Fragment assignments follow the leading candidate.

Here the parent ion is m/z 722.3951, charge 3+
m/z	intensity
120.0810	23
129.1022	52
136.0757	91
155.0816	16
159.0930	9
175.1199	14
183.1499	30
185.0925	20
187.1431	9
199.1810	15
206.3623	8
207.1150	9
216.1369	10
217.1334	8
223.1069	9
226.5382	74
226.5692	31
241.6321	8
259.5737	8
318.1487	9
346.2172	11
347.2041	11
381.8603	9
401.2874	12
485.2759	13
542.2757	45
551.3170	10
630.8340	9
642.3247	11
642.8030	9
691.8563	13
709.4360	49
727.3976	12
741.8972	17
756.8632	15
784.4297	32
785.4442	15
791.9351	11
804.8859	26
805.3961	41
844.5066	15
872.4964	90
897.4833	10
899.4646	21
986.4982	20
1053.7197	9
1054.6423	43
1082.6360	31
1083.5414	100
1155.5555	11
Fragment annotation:
mz,ion
175.1199,y1
401.2874,y3
727.3976,y7
784.4297,y8
899.4646,y9
986.4982,y10
1083.5414,y11
542.2757,y11++
709.4360,b7
872.4964,b8
485.2759,b9++
1082.6360,b10
346.2172,b7-H2O++
844.5066,a8
1054.6423,a10
155.0816,int. GP
185.0925,int. PS
136.0757,imm. Y
Top candidate: RGILPTAYPIPSDGPGGDLLR 0.99
PTMs: none
Molecular formula: C97H157N27O29
Precursor mass error: -0.3 ppm
Cleavages seen: 10 of 20
Specificity: one end was not made by the enzyme
Order taken from the database: R1-A7, P15-D18

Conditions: The sample comes from Fomitopsis pinicola. Digest: trypsin. The mass spectrometer was Orbitrap Exploris 480.